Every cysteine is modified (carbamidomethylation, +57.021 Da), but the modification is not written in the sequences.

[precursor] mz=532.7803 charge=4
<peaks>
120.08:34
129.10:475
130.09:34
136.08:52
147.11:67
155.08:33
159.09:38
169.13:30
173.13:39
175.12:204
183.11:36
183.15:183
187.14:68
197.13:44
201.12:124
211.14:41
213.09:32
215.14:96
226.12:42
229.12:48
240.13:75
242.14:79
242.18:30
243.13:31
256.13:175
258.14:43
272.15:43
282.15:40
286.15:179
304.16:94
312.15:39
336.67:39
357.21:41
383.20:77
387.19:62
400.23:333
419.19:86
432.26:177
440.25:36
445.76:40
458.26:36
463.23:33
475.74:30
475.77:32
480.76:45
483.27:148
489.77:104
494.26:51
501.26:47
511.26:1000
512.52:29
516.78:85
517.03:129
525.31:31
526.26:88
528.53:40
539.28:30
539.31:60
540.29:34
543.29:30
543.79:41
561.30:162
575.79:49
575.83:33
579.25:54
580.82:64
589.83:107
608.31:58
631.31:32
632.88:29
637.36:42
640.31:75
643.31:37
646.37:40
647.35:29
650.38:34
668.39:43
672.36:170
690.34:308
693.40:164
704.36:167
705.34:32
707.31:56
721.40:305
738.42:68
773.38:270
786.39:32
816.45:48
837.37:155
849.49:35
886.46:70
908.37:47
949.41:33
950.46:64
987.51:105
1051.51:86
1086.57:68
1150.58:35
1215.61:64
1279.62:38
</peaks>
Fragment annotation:
ion	m/z
y1 +R	175.12
y2 +E	304.16
y3 +K	432.26
y4 +E	561.30
y5 +E	690.34
y6 +M[Oxidation]	837.37
y6++	419.19
y7 +I	950.46
y7++	475.74
y8 +T	1051.51
y8++	526.26
y9 +V	1150.58
y9++	575.79
y10 +E	1279.62
y10++	640.31
y11++ +K	704.36
b2 +RE	286.15
b3 +P	383.20
b4 +Q	511.26
b4++	256.13
b5 +P	608.31
b6 +I	721.40
b7 +K	849.49
b8++ +E	489.77
b10++ +VT	589.83
b11++ +I	646.37
y4-H2O	543.29
y4-H2O++	272.15
y5-H2O++	336.67
y6-CH4SO	773.38
y6-CH4SO++	387.19
y7-CH4SO	886.46
y8-CH4SO	987.51
y9-CH4SO	1086.57
y9-CH4SO++	543.79
y10-CH4SO	1215.61
y10-H2O++	631.31
y11-CH4SO++	672.36
b8-H2O++	480.76
b10-H2O++	580.82
b11-H2O++	637.36
a4	483.27
a6	693.40
parent-CH4SO++++	516.78
parent-NH3++++	528.53
int. VT-CO	173.13
int. VT-H2O	183.11
int. PI-CO	183.15
int. TI-CO	187.14
int. TI-H2O	197.13
int. VT	201.12
int. PI	211.14
int. TI	215.14
int. PQ	226.12
int. EV	229.12
int. KE-H2O	240.13
int. IK	242.18
int. KE	258.14
int. KEV	357.21
int. KEVT	458.26
int. PIKEVT	668.39
parent-CH4SO++++ iso1	517.03
Possible sequences: {"REPQPIKEVTIM[Oxidation]EEKER": 0.99}
Mods: oxidation on M12 | Molecular formula: C90H154N26O31S | Calculated mass: 2127.0994 Da | Error: -3.4 ppm | Bonds covered: 15 of 16 | Source protein: Titin (TTN, Q8WZ42) | Stretches of unproven order: R1-E2

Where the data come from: The sample under study is from Homo sapiens. The peptides come from proteins digested with trypsin. Fragment ions were generated by HCD.